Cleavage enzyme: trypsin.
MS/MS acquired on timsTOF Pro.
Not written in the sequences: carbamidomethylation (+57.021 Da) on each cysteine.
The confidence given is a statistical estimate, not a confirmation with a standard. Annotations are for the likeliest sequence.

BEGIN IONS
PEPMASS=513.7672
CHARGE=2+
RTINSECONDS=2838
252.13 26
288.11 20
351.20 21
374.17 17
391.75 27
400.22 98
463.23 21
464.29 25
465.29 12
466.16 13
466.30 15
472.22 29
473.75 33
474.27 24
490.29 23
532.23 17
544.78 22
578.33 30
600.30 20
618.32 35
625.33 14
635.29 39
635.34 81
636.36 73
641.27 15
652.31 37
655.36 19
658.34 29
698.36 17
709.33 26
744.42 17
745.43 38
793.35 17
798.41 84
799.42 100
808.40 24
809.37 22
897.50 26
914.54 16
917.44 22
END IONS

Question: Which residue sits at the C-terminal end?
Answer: K, that is, lysine.

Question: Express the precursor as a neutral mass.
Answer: That works out to 1025.520 Da: (m/z − 1.00728) × 2.

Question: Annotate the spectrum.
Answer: 351.20 = y_3 +GFK | 464.29 = y_4 +L | 578.33 = y_5 +N | 635.34 = y_6 +G | 798.41 = y_7 +Y | 897.50 = y_8 +V | 618.32 = y_6-NH3 | 374.17 = b_3-H2O

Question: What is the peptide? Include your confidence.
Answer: EVYGNLGFK
How sure: 0.99

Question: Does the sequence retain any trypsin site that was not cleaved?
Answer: Count: 0.

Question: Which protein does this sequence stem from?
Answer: Cell division protein FtsZ (ftsZ, A0A1J7CQR7), residues 180 to 188.

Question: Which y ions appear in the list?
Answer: y3, y4, y5, y6, y7 and y8.

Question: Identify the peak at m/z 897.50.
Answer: The peak at m/z 897.50 is y_8: the last 8 residues (VYGNLGFK), charge 1+.